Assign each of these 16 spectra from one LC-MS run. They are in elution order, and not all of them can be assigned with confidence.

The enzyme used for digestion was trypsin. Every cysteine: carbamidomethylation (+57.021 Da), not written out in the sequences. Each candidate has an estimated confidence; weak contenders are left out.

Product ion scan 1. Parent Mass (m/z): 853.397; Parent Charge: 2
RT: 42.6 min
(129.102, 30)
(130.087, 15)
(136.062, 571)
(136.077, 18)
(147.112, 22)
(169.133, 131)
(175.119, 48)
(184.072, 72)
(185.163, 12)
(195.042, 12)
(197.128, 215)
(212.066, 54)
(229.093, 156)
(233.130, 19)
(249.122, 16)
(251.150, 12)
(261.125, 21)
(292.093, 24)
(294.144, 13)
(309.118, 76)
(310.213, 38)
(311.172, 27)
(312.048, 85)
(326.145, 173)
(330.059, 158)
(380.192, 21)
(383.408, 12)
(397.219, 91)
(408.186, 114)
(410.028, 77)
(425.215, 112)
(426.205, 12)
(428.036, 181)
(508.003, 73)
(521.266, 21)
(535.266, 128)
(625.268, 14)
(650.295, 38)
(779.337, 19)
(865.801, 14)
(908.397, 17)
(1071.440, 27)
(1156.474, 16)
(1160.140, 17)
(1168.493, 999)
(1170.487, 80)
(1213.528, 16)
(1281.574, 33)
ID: NNPVIPYEEDCVTR
Probability: 99%
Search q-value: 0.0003
Assigned peaks:
m/z 136.077: imm. Y
m/z 169.133: internal PV-CO
m/z 175.119: y1
m/z 197.128: internal PV
m/z 212.066: b2-NH3
m/z 229.093: b2
m/z 233.130: internal PY-CO
m/z 261.125: internal PY
m/z 309.118: b3-NH3
m/z 310.213: internal PVI
m/z 311.172: internal NPV
m/z 326.145: b3
m/z 397.219: a4
m/z 408.186: b4-NH3
m/z 425.215: b4
m/z 521.266: b5-NH3
m/z 535.266: y4
m/z 650.295: y5
m/z 779.337: y6
m/z 1071.440: y8
m/z 1168.493: y9
m/z 1281.574: y10

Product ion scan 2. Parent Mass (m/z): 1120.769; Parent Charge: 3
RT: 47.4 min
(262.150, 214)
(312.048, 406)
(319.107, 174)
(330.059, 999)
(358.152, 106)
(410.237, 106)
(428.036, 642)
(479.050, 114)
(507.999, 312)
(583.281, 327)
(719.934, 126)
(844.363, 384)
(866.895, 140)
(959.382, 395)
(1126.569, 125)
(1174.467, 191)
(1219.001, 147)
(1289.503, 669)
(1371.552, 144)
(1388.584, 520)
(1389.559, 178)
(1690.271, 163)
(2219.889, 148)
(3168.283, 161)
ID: CSADETPVCCCM[+15.9949]DVGTIVDNTDCTASYSR
Probability: 90%
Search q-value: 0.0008
Assigned peaks:
m/z 262.150: y2
m/z 319.107: b3
m/z 583.281: y5
m/z 844.363: y7
m/z 959.382: y8
m/z 1174.467: y10
m/z 1289.503: y11
m/z 1371.552: y12-NH3
m/z 1388.584: y12

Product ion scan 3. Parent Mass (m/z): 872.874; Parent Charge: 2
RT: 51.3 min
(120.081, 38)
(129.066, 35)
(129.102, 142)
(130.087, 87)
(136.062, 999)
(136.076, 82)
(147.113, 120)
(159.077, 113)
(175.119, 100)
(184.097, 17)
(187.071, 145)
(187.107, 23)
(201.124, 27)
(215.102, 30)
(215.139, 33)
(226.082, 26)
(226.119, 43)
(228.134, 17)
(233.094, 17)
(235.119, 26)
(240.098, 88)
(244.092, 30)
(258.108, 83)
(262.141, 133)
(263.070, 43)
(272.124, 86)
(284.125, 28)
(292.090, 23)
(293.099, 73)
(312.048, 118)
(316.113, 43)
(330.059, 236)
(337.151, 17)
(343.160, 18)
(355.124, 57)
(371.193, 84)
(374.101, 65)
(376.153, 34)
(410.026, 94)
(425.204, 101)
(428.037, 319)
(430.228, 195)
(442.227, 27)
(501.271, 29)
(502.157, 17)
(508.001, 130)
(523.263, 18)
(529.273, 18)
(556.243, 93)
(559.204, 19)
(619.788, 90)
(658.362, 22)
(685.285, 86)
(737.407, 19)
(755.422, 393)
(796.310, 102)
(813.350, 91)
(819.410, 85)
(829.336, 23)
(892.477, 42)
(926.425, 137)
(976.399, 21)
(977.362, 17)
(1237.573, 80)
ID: DAEQDM[+15.9949]IIQEMYDK
Probability: 99%
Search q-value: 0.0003
Assigned peaks:
m/z 129.102: y1-H2O
m/z 130.087: y1-NH3
m/z 136.076: imm. Y
m/z 147.113: y1
m/z 159.077: a2
m/z 187.071: b2
m/z 262.141: y2
m/z 316.113: b3
m/z 371.193: internal IQE
m/z 376.153: internal DM[+15.9949]I
m/z 425.204: y3
m/z 556.243: y4
m/z 559.204: b5
m/z 685.285: y5
m/z 796.310: y6-NH3
m/z 813.350: y6
m/z 926.425: y7
m/z 1237.573: y10-CH4SO

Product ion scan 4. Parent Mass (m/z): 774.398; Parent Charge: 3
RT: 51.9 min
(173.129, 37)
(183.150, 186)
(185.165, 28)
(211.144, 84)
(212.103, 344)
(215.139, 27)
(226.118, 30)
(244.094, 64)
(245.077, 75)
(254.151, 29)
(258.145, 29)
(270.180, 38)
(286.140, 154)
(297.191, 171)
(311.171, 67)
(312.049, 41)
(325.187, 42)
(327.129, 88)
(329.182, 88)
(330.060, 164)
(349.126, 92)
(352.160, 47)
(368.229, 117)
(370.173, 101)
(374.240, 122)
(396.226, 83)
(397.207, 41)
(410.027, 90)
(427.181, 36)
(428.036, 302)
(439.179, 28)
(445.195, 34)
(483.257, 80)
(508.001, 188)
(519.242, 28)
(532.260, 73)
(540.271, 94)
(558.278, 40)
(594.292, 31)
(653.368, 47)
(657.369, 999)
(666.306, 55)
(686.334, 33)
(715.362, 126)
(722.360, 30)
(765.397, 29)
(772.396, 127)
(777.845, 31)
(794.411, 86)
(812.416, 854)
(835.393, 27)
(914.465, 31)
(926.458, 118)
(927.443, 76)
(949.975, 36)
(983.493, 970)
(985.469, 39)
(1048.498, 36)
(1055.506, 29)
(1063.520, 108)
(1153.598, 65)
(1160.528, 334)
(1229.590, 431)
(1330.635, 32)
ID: SLDELQPGSQIAVPNDPTNLGR
Probability: 90%
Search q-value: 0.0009
Assigned peaks:
m/z 173.129: a2
m/z 311.171: internal VPN
m/z 327.129: internal PND
m/z 329.182: internal SQI
m/z 370.173: internal QPGS
m/z 396.226: internal LQPG
m/z 427.181: b4-H2O
m/z 445.195: b4
m/z 483.257: internal PGSQI
m/z 540.271: b5-H2O
m/z 558.278: b5
m/z 657.369: y6
m/z 686.334: b6
m/z 772.396: y7
m/z 927.443: b9
m/z 983.493: y9
m/z 1055.506: b10
m/z 1153.598: y11

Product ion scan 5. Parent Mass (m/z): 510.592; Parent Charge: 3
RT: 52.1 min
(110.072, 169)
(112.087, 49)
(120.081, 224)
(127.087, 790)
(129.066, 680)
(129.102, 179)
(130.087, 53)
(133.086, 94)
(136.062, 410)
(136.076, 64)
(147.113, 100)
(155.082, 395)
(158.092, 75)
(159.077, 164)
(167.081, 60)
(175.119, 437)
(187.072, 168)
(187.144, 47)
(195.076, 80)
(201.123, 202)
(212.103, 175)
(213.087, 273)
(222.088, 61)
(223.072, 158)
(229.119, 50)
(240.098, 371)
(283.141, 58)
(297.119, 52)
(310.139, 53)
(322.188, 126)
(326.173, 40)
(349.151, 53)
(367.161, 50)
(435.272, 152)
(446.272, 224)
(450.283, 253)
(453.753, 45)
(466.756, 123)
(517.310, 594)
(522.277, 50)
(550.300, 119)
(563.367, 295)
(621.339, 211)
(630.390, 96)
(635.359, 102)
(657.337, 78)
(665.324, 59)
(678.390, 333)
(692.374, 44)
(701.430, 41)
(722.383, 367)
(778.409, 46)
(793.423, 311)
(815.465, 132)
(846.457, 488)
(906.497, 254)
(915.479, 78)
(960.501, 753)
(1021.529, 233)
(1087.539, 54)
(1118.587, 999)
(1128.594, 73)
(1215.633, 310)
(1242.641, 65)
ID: EQGPPDLDDIFRK
Probability: 99%
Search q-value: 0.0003
Assigned peaks:
m/z 112.087: imm. R-NH3
m/z 120.081: imm. F
m/z 129.102: y1-H2O
m/z 130.087: y1-NH3
m/z 147.113: y1
m/z 240.098: b2-H2O
m/z 283.141: internal QGP
m/z 297.119: b3-H2O
m/z 310.139: internal PPD
m/z 326.173: internal PDL
m/z 367.161: internal GPPD
m/z 450.283: y3
m/z 453.753: y7 2+
m/z 563.367: y4
m/z 678.390: y5
m/z 793.423: y6
m/z 906.497: y7
m/z 1021.529: y8
m/z 1118.587: y9
m/z 1215.633: y10

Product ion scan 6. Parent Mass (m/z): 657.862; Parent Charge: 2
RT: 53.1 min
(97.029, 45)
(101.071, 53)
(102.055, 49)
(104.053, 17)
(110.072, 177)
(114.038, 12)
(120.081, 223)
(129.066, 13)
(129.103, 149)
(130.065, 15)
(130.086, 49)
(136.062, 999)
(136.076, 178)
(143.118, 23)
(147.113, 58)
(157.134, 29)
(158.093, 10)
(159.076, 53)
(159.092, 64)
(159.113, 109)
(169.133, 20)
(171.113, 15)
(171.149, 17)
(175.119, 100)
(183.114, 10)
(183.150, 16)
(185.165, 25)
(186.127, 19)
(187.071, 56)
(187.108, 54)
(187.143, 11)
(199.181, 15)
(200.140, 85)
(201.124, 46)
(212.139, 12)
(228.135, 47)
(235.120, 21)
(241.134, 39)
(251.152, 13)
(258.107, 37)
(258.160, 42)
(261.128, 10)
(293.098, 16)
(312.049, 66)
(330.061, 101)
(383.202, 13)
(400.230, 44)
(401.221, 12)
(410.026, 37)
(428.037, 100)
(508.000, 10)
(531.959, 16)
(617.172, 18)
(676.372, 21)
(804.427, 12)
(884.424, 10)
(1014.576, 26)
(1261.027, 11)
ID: SVNPLQYLPQR
Probability: 99%
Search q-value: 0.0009
Assigned peaks:
m/z 101.071: imm. Q
m/z 136.076: imm. Y
m/z 158.093: y1-NH3
m/z 159.113: a2
m/z 175.119: y1
m/z 187.108: b2
m/z 383.202: y3-NH3
m/z 400.230: y3
m/z 676.372: y5
m/z 1014.576: y8

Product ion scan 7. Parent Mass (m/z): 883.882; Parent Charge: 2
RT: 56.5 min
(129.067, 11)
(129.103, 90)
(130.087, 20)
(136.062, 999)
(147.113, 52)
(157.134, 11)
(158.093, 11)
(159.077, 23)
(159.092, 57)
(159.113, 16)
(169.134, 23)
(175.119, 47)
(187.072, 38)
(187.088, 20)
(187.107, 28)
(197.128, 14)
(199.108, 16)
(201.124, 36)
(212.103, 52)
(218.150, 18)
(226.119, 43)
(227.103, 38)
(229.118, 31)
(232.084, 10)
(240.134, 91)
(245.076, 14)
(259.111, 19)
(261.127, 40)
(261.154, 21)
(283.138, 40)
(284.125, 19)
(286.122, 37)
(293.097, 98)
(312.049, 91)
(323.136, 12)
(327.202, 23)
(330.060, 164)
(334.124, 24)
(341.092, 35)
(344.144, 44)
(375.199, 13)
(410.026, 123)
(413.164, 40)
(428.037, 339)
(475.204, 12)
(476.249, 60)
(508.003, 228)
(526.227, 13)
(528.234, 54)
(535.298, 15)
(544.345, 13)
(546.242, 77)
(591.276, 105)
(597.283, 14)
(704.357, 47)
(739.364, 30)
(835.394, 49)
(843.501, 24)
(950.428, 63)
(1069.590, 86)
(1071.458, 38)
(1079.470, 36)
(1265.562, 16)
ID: ASVEDWEDMIDTNNK
Probability: 99%
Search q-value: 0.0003
Assigned peaks:
m/z 129.103: y1-H2O
m/z 130.087: y1-NH3
m/z 147.113: y1
m/z 159.077: b2
m/z 159.092: imm. W
m/z 240.134: b3-H2O
m/z 261.154: y2
m/z 375.199: y3
m/z 476.249: y4
m/z 591.276: y5
m/z 704.357: y6
m/z 835.394: y7
m/z 950.428: y8
m/z 1079.470: y9
m/z 1265.562: y10

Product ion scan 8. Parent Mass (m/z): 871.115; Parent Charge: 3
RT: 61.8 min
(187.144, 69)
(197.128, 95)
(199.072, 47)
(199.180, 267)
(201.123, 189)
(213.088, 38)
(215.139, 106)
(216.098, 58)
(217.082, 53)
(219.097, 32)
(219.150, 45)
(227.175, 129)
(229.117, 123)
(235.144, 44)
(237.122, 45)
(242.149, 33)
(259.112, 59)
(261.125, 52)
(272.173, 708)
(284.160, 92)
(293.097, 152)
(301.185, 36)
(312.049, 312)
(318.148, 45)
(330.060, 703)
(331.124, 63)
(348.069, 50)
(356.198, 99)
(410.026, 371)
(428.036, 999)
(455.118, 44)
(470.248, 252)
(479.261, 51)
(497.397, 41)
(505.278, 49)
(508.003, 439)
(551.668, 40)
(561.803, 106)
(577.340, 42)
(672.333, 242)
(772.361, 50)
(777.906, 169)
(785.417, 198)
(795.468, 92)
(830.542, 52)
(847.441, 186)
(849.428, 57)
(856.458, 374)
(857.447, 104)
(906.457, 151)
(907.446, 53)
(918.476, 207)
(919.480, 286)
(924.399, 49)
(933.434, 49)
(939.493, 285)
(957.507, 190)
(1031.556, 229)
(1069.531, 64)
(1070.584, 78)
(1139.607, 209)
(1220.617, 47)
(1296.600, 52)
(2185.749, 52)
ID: RAITDDIATLSAVSQVDYDGM[+15.9949]ILK
Probability: 90%
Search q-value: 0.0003
Assigned peaks:
m/z 187.144: y3 2+
m/z 318.148: internal GM[+15.9949]I
m/z 470.248: b9-H2O 2+
m/z 479.261: b9 2+
m/z 577.340: y5
m/z 672.333: b6
m/z 785.417: b7
m/z 856.458: b8
m/z 906.457: y8-CH4SO
m/z 939.493: b9-H2O
m/z 957.507: b9
m/z 1069.531: y9
m/z 1070.584: b10
m/z 1139.607: b11-H2O
m/z 1220.617: y11-CH4SO

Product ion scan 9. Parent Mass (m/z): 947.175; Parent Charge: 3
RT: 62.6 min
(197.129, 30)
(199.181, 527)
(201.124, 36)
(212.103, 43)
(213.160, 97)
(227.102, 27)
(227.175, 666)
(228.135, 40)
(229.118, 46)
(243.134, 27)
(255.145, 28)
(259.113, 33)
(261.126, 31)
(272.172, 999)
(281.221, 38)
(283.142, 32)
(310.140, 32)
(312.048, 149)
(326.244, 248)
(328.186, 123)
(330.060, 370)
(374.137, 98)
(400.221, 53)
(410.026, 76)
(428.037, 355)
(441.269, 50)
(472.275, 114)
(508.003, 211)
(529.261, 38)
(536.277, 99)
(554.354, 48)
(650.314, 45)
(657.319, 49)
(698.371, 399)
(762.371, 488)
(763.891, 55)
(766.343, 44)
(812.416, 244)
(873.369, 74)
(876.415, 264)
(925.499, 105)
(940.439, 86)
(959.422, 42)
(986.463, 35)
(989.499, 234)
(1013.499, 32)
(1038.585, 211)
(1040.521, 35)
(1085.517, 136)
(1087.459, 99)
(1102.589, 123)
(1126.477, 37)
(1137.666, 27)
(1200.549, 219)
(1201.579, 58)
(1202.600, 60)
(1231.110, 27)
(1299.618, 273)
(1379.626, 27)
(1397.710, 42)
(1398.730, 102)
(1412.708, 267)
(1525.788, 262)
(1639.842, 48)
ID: IIVIDVSENREEQLVLINPEM[+15.9949]LEK
Probability: 90%
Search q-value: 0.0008
Assigned peaks:
m/z 199.181: a2
m/z 227.175: b2
m/z 326.244: b3
m/z 328.186: internal VID
m/z 374.137: internal PEM[+15.9949]
m/z 441.269: internal IVID
m/z 472.275: y4-CH4SO
m/z 536.277: y4
m/z 554.354: b5
m/z 698.371: y6-CH4SO
m/z 762.371: y6
m/z 812.416: y7-CH4SO
m/z 876.415: y7
m/z 925.499: y8-CH4SO
m/z 989.499: y8
m/z 1038.585: y9-CH4SO
m/z 1102.589: y9
m/z 1525.788: b13

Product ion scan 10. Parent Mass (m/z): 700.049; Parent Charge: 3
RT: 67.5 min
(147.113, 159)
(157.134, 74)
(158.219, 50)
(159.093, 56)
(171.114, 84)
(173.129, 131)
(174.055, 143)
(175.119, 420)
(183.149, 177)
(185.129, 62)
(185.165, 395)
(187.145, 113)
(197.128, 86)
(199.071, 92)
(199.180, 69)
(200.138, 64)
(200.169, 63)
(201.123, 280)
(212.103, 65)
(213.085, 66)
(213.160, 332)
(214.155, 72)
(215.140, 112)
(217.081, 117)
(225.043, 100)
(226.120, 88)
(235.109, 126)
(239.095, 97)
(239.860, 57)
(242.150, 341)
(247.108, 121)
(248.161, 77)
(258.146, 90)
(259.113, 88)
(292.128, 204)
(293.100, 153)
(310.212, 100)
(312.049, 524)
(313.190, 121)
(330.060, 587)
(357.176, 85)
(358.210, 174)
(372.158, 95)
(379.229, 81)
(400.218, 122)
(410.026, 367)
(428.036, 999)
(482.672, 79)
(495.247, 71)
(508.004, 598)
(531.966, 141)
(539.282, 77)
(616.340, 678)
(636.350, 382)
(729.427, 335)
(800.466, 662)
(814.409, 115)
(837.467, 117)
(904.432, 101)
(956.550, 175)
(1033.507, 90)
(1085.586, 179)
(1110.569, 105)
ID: QLIQAALQM[+15.9949]EGVALGAALER
Probability: 90%
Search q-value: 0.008
Assigned peaks:
m/z 175.119: y1
m/z 214.155: a2
m/z 242.150: b2
m/z 357.176: internal EGVA
m/z 400.218: y3-NH3
m/z 616.340: y6
m/z 729.427: y7
m/z 800.466: y8
m/z 956.550: y10
m/z 1085.586: y11

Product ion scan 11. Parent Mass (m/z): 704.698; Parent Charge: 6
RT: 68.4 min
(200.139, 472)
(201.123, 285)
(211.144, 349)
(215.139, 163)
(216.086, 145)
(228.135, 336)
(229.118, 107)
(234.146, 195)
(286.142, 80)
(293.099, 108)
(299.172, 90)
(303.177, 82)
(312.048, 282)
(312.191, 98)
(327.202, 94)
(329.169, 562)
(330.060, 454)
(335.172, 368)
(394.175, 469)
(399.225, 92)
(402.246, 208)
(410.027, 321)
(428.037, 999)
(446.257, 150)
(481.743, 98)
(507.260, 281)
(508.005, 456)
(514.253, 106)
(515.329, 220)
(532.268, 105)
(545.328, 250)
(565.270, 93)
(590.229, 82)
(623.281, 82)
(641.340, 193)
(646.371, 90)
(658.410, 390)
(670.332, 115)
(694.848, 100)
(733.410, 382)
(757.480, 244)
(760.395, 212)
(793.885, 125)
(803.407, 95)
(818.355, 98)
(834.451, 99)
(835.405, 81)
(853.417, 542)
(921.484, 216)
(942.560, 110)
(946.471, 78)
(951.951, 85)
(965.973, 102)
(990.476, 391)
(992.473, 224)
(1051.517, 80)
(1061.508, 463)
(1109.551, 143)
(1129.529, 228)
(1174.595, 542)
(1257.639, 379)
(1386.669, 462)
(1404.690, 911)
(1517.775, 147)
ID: RISEETHHALTELSTNAGYPITETLSGSGDLGQVLVDAIK
Probability: 90%
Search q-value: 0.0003
Assigned peaks:
m/z 299.172: internal LGQ
m/z 312.191: internal PIT
m/z 399.225: internal LVDA
m/z 446.257: y4
m/z 545.328: y5
m/z 658.410: y6
m/z 757.480: y7
m/z 835.405: b7-H2O
m/z 853.417: b7
m/z 942.560: y9
m/z 965.973: b18-NH3 2+
m/z 990.476: b8
m/z 1061.508: b9
m/z 1174.595: b10
m/z 1257.639: b11-H2O
m/z 1386.669: b12-H2O
m/z 1404.690: b12
m/z 1517.775: b13

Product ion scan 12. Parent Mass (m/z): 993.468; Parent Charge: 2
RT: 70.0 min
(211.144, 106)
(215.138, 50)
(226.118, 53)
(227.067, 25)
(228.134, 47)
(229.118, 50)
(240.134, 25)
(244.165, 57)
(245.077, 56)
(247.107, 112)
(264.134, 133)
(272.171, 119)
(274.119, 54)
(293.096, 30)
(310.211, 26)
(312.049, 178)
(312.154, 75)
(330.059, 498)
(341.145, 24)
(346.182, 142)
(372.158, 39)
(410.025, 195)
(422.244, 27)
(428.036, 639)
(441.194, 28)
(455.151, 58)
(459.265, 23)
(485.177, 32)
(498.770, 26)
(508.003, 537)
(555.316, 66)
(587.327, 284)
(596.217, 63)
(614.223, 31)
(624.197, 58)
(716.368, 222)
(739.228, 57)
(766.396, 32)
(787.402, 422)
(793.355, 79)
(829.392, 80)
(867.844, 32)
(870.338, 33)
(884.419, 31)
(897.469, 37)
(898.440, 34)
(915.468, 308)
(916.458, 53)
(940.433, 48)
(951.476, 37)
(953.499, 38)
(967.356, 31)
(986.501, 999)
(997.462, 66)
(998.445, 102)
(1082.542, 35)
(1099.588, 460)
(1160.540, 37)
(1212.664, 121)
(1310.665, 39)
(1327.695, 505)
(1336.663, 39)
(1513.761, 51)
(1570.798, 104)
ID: EDGNGWDLLAQAEGALGNR
Probability: 99%
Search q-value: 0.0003
Assigned peaks:
m/z 227.067: b2-H2O
m/z 229.118: internal DL
m/z 245.077: b2
m/z 346.182: y3
m/z 455.151: b5-H2O
m/z 459.265: y4
m/z 587.327: y6
m/z 716.368: y7
m/z 787.402: y8
m/z 870.338: b8-NH3
m/z 897.469: y9-H2O
m/z 898.440: y9-NH3
m/z 915.468: y9
m/z 986.501: y10
m/z 1082.542: y11-NH3
m/z 1099.588: y11
m/z 1212.664: y12
m/z 1310.665: y13-NH3
m/z 1327.695: y13
m/z 1513.761: y14
m/z 1570.798: y15

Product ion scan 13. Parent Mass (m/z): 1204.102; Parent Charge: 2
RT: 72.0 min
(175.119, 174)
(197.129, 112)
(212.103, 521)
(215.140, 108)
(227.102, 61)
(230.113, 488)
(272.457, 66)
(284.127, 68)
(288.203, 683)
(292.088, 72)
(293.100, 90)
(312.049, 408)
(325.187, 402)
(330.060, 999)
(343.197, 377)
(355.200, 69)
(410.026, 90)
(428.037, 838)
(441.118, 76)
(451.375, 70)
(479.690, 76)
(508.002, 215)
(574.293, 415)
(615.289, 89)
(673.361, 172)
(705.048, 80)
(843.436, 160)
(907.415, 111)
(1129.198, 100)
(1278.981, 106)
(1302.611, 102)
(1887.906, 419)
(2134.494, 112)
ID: GATLIGSGIETM[+15.9949]QQISMVGNDLR
Probability: 55%
Next best: GATLIGSGIETMQQISM[+15.9949]VGNDLR (35%)
Assigned peaks (best match):
m/z 175.119: y1
m/z 197.129: internal TL-H2O
m/z 212.103: b3-H2O
m/z 215.140: internal TL
m/z 230.113: b3
m/z 288.203: y2
m/z 325.187: b4-H2O
m/z 343.197: b4
m/z 574.293: y5
m/z 673.361: y6

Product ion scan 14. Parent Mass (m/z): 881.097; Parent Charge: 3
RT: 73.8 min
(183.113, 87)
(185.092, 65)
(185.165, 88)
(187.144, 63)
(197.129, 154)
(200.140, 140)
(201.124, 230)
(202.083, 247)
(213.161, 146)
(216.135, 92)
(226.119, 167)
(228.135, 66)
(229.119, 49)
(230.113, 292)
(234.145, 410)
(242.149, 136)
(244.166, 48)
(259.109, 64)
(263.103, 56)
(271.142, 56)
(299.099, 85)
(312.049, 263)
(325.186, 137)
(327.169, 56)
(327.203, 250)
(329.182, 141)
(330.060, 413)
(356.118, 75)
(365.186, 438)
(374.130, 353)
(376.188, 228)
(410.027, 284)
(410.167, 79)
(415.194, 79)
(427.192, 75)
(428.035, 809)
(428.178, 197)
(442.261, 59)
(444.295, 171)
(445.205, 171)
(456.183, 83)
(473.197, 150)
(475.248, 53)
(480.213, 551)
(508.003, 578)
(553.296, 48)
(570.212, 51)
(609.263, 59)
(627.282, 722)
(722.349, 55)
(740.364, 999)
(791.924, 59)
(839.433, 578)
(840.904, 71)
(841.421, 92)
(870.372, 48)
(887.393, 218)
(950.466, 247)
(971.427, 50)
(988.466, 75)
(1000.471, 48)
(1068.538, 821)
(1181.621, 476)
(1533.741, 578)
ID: DSNGVNSNVTSGSLQLTQVLFDMSK
Probability: 90%
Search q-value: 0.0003
Assigned peaks:
m/z 183.113: internal VT-H2O
m/z 185.165: internal VL-CO
m/z 200.140: internal QV-CO
m/z 201.124: internal VT
m/z 202.083: internal SN
m/z 213.161: internal VL
m/z 216.135: y2-H2O
m/z 228.135: internal QV
m/z 230.113: internal TQ
m/z 234.145: y2
m/z 242.149: internal LQ
m/z 263.103: internal FD
m/z 271.142: internal NGV
m/z 299.099: b3-H2O
m/z 329.182: internal SLQ
m/z 356.118: b4-H2O
m/z 365.186: y3
m/z 374.130: b4
m/z 376.188: internal LFD
m/z 415.194: internal VNSN
m/z 445.205: a5
m/z 473.197: b5
m/z 475.248: y8-H2O 2+
m/z 480.213: y4
m/z 570.212: b6-NH3
m/z 609.263: y5-H2O
m/z 627.282: y5
m/z 722.349: y6-H2O
m/z 740.364: y6
m/z 839.433: y7
m/z 887.393: b9
m/z 950.466: y8-NH3
m/z 1068.538: y9
m/z 1181.621: y10

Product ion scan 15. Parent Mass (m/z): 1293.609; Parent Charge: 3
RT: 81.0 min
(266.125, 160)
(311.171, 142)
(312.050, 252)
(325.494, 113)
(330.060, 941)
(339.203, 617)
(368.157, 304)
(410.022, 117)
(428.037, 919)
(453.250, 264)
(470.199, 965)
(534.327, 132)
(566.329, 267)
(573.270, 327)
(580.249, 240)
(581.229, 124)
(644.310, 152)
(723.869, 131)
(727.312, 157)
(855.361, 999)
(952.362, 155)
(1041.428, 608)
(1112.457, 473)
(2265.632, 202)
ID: GTFPQLNLAPVNFDALFM[+15.9949]NYLQQQAGEGAEQHQDA
Probability: 60%
Assigned peaks:
m/z 266.125: internal QH
m/z 311.171: internal PVN
m/z 339.203: internal PQL
m/z 453.250: internal PQLN
m/z 470.199: y4
m/z 566.329: internal PQLNL
m/z 573.270: internal PVNFD
m/z 580.249: y5-H2O
m/z 581.229: y5-NH3
m/z 727.312: y6
m/z 855.361: y8
m/z 1041.428: y10
m/z 1112.457: y11

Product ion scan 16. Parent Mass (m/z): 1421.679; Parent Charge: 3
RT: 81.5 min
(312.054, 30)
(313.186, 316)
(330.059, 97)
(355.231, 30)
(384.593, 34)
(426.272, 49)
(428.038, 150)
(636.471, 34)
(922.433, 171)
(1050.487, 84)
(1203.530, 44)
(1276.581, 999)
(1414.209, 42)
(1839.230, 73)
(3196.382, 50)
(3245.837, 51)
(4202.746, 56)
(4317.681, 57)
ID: IQAILQAFDEIFGEGSCHIESVAVESGVPEQPFGSEETR
Probability: 60%
Assigned peaks:
m/z 313.186: b3
m/z 426.272: b4
m/z 922.433: y8
m/z 1050.487: y9
m/z 1276.581: y11